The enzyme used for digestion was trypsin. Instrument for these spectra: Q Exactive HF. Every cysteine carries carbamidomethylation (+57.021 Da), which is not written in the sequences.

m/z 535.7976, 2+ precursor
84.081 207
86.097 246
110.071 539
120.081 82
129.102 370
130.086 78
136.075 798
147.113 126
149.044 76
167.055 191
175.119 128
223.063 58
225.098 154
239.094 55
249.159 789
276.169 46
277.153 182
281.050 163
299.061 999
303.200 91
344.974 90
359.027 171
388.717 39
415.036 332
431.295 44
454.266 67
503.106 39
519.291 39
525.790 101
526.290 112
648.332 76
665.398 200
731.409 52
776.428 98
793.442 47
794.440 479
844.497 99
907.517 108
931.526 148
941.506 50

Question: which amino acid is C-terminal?
The residue is lysine (K).

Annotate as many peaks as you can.
immonium K-NH3 (84.081); immonium L/I (86.097); immonium F (120.081); y1-H2O (129.102); y1-NH3 (130.086); immonium Y (136.075); y1 (147.113); a2 (249.159); internal-FK (276.169); b2 (277.153); y3 (303.200); y7-H2O++ (388.717); y4 (431.295); y8++ (454.266); y6 (665.398); y7-H2O (776.428); y7 (794.440); y8 (907.517)

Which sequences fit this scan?
YLESFKGVK (99%)

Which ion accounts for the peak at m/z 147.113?
The peak at m/z 147.113 is the ion y1, which here means the last residue (K), charge 1+.

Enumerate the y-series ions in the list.
y1, y3, y4, y6, y7 and y8.

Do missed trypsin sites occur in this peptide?
Missed after K6; count 1.

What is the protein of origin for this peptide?
DNA polymerase I (polA, A0ABN3ZCW4), residues 743 to 751.